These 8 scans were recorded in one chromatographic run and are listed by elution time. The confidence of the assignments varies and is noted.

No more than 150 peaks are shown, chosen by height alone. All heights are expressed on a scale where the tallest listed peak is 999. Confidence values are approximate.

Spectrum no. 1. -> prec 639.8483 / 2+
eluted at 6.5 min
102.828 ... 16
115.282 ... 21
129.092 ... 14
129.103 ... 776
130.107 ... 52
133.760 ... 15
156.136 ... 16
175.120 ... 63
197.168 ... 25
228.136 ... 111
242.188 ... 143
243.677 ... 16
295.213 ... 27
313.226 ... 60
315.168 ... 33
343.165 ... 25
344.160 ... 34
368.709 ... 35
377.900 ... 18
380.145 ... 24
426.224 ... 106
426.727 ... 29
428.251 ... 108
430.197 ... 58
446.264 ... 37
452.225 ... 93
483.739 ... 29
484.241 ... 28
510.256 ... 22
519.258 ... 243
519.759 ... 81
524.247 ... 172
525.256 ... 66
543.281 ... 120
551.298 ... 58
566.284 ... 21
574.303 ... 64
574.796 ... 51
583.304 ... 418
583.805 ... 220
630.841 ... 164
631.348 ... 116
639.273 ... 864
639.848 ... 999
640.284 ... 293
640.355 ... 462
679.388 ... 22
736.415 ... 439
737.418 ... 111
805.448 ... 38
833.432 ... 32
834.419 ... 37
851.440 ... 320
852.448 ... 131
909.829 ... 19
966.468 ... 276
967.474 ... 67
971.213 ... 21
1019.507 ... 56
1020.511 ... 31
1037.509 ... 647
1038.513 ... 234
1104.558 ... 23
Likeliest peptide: QVLSDYLRER (unlikely, 35%)
Precursor neutral mass: 1277.682 Da
Peaks accounted for:
parent++ 639.848
parent++ isotope 640.355
y5 736.415
y6 851.440
parent-H2O++ 630.841
y6 isotope 852.448
b5 543.281
parent-H2O++ isotope 631.348
b2 228.136
y5 isotope 737.418
b4 428.251
y6++ 426.224
y1 175.120
a3 313.226
y6-NH3 834.419
y5++ 368.709
y6-H2O 833.432
y6++ isotope 426.727
b9 1104.558

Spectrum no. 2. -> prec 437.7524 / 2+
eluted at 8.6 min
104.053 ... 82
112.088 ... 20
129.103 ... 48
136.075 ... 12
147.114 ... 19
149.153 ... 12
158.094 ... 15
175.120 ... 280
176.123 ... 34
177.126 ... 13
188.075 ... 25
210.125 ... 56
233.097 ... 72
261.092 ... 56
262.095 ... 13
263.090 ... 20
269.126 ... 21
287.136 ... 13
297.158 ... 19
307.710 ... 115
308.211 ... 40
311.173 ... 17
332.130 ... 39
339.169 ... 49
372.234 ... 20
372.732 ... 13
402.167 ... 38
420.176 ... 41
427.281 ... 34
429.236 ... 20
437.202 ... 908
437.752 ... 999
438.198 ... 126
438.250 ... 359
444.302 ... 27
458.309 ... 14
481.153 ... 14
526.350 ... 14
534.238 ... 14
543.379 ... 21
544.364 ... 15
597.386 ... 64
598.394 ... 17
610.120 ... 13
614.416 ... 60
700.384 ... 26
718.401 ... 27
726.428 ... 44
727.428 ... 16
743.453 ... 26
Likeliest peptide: MEAVIRR (probable, 85%)
Share of listed intensity explained: 62% | Precursor neutral mass: 873.490 Da | Stretches of unproven order: I5-R6
Peaks accounted for:
parent++ 437.752
parent++ isotope 438.250
y1 175.120
y5++ 307.710
imm(M) 104.053
a2 233.097
y5-NH3 597.386
y5 614.416
b2 261.092
y6-NH3 726.428
y5++ isotope 308.211
b3 332.130
y3-NH3 427.281
y1 isotope 176.123
y3 444.302
y6 743.453
b6 700.384
y4 543.379
parent-NH3++ 429.236
y6++ 372.234
imm(R-NH3) 112.088
y5-NH3 isotope 598.394
y6-NH3 isotope 727.428
y1-NH3 158.094
y4-NH3 526.350
b2 isotope 262.095
y6++ isotope 372.732

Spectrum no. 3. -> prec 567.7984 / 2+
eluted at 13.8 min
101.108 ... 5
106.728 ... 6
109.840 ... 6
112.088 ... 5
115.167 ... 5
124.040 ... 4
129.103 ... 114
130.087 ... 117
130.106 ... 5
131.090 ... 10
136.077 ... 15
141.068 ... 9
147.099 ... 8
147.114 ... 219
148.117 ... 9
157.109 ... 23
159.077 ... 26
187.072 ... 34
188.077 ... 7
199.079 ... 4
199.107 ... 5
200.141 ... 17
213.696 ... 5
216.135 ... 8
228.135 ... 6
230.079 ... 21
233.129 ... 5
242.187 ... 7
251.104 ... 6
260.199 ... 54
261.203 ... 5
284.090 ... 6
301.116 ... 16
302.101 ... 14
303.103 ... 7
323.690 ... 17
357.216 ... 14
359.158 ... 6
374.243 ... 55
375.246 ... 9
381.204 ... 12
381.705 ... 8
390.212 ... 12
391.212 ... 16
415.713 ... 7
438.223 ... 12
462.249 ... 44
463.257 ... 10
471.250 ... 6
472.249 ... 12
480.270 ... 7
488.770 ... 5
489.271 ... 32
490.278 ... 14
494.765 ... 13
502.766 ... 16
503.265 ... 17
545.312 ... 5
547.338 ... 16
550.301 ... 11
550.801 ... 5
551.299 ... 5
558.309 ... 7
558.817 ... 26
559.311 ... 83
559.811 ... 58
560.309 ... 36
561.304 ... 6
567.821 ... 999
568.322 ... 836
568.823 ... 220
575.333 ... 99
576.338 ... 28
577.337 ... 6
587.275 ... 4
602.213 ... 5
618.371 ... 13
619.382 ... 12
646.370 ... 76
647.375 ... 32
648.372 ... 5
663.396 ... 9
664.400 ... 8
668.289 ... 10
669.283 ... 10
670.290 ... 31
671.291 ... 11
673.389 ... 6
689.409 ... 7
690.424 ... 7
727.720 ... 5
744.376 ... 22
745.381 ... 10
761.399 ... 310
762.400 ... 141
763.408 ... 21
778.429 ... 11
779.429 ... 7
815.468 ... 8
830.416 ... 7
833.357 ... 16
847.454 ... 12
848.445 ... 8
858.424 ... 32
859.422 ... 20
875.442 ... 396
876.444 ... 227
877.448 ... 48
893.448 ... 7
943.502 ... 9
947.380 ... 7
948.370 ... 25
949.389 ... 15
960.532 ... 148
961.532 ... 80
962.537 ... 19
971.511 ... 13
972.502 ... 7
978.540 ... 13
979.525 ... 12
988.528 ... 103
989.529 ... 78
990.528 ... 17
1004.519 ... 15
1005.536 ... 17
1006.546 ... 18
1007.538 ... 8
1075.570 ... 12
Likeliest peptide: no reliable match
Precursor neutral mass: 1133.582 Da
Several fragments fit a peptide of similar m/z: RYAALADNIK (2+), giving y1 147.114, y2 260.199, y3 374.243, b4 462.249, b5 575.333, b6 646.370, y6 673.389, b7 761.399, y8 815.468, b8 875.442, b9 988.528

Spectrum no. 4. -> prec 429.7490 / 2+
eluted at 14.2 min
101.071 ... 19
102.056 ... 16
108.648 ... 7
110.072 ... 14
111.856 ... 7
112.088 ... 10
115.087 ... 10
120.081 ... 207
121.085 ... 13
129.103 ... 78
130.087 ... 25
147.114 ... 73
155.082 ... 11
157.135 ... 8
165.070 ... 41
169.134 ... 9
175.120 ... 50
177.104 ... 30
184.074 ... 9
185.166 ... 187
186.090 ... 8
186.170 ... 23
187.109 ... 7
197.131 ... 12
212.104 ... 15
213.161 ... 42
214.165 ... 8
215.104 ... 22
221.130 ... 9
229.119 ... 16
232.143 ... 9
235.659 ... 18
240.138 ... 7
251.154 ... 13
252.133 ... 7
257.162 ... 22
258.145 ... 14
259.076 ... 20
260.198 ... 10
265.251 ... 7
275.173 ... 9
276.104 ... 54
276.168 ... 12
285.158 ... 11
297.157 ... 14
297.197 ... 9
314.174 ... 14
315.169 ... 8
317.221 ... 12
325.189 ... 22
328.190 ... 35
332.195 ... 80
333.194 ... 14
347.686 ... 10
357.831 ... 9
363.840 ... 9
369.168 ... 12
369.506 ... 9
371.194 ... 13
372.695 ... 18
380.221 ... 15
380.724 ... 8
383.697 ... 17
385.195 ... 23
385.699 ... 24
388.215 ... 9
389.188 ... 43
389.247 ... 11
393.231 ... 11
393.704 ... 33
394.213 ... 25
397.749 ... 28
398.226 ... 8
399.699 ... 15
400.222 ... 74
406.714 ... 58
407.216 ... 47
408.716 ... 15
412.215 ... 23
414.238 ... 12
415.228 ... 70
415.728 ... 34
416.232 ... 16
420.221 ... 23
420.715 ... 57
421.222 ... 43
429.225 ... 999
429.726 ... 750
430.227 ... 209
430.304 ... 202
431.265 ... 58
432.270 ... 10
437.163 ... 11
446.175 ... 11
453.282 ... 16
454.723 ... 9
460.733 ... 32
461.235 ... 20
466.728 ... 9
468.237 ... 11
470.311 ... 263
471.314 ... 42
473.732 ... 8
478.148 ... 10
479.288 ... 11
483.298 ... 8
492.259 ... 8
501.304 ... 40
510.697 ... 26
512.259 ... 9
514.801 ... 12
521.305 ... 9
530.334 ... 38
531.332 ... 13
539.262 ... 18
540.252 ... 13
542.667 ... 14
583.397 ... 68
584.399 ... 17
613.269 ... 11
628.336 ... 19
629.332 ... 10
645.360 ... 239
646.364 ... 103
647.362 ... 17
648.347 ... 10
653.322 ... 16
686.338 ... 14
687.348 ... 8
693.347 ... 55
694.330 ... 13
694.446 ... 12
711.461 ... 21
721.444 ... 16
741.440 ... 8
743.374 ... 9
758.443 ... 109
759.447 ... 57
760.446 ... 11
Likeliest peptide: M[Oxidation]QIPVVR (possible, 45%)
Precursor neutral mass: 857.483 Da
Peaks accounted for:
y4 470.311
y5 583.397
b2 276.104
y1 175.120
b3 389.188
y4 isotope 471.314
parent-CH4SO++ 397.749
y2-NH3 257.162
b3-CH4SO 325.189
y6 711.461
b2-NH3 259.076
imm(Q) 101.071
y4++ 235.659
y5 isotope 584.399
y4-NH3 453.282
b2-CH4SO 212.104
imm(R-NH3) 112.088
Likely interfering peptide: VLDVVGQK (2+), giving y1 147.114, b2 213.161, y2 275.173, b3 328.190, y3 332.195, y4 431.265, y5 530.334, y6 645.360, y7 758.443

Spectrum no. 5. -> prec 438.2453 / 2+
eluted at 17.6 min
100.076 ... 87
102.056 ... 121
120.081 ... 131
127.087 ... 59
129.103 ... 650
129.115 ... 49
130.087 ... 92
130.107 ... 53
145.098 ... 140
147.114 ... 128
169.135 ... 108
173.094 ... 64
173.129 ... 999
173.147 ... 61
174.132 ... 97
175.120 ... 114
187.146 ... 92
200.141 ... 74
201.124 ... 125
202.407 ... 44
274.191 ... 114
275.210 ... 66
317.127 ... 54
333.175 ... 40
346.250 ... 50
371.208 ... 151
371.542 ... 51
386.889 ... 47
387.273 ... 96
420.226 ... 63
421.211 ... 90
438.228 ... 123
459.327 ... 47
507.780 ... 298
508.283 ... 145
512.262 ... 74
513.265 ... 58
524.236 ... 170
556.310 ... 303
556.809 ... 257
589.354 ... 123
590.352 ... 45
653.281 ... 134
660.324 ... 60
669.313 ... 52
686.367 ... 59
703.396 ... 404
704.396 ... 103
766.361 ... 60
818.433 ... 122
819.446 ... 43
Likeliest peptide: not identified
Precursor neutral mass: 874.476 Da

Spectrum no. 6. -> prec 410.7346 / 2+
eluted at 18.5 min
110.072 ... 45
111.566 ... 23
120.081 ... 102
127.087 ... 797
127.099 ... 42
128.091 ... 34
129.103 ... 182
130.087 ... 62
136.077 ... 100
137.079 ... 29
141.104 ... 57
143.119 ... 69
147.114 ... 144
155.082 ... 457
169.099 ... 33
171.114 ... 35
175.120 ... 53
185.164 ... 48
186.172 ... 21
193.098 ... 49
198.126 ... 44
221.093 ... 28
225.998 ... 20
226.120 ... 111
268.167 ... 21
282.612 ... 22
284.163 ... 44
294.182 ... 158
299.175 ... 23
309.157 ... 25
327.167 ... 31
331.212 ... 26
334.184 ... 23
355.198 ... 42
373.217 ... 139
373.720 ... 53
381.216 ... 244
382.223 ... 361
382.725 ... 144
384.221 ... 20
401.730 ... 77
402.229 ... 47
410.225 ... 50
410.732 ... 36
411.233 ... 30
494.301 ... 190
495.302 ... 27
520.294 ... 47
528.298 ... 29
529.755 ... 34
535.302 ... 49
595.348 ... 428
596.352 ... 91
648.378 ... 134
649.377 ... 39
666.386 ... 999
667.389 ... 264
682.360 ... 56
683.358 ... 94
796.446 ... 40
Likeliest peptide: GPATLSFK (confident, 98%)
Share of listed intensity explained: 83% | Precursor neutral mass: 819.455 Da | Stretches of unproven order: none
Peaks accounted for:
y6 666.386
a2 127.087
b2 155.082
y5 595.348
y7++ 382.223
y6 isotope 667.389
y3 381.216
y4 494.301
y1-H2O 129.103
y2 294.182
y1 147.114
y7++ isotope 382.725
y7-H2O++ 373.217
y6-H2O 648.378
b3 226.120
imm(F) 120.081
y5 isotope 596.352
parent-H2O++ 401.730
y1-NH3 130.087
PA-CO internal 141.104
y7-H2O++ isotope 373.720
parent-H2O++ isotope 402.229
a3 198.126
y6-H2O isotope 649.377
parent++ 410.732
a2 isotope 128.091
PA internal 169.099
b4 327.167
parent++ isotope 411.233
y4 isotope 495.302
b4-H2O 309.157
a4 299.175

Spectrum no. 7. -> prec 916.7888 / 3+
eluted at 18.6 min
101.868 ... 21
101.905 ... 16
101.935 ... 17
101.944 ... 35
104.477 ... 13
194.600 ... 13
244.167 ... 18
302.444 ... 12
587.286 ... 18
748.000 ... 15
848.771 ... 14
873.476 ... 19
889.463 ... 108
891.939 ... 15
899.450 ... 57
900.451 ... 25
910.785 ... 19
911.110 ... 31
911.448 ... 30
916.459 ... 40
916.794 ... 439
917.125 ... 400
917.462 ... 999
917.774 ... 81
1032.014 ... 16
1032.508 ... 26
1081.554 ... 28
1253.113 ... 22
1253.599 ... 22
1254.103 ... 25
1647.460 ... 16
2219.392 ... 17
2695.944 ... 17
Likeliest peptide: none found
Precursor neutral mass: 2747.345 Da

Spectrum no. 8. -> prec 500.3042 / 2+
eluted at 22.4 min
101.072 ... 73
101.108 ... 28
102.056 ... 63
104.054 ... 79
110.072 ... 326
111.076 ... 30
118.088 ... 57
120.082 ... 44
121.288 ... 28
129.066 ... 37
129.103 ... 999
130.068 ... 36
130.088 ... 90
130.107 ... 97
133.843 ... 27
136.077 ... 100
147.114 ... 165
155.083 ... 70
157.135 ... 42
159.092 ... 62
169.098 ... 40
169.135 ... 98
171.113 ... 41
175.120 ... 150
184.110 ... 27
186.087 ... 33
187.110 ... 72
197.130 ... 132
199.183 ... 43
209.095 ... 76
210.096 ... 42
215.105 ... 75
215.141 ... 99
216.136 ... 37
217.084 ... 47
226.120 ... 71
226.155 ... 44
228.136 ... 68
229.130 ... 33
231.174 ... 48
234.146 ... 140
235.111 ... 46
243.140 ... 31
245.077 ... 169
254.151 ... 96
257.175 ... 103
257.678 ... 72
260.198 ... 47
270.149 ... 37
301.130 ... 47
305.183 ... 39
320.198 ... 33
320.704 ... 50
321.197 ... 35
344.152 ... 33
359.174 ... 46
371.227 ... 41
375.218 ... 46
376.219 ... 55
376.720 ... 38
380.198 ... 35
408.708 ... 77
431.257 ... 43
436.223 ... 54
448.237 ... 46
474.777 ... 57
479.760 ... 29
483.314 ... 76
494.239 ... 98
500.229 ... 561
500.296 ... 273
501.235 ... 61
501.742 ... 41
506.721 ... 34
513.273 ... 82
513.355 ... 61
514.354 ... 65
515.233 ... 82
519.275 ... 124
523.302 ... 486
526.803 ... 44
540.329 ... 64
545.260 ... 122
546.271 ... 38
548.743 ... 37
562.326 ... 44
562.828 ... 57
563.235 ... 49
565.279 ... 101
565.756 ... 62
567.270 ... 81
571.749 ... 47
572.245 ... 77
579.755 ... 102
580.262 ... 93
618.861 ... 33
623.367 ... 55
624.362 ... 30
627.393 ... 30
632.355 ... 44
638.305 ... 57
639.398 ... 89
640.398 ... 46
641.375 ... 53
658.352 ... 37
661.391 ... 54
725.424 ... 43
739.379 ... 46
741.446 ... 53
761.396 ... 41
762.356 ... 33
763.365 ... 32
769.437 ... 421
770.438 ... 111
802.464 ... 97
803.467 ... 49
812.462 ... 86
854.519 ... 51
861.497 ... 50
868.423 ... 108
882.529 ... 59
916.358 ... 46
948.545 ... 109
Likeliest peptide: NRVLGTQLV (unlikely, 35%)
Precursor neutral mass: 998.594 Da
Peaks accounted for:
b5-NH3 523.302
b7 769.437
b7 isotope 770.438
b4 483.314
imm(Q) 101.072
b5 540.329
b8 882.529
y1 118.088
b7-H2O++ 376.219
b6-H2O 623.367
b6 641.375
a7 741.446
y2 231.174
b7-H2O++ isotope 376.720
b6++ 321.197
b6-NH3 624.362

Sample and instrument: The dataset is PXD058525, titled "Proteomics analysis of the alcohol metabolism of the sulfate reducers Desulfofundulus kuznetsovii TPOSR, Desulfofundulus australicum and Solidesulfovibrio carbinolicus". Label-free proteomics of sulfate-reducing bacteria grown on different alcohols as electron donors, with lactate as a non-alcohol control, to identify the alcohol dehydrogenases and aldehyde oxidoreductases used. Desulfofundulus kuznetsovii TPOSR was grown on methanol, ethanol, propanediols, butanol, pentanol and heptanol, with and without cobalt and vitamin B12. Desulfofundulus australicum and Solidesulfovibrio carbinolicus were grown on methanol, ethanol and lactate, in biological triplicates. The sample: material: cells; genotype: wild type; treatment: electron donor: ethanol; dose: 20 mM; medium: sulfate basal medium with cobalt and vitamin B12; time: mid-exponential phase. Protease for the digest: trypsin. Mass spectrometer: Orbitrap Exploris 480. Fragmentation method: HCD.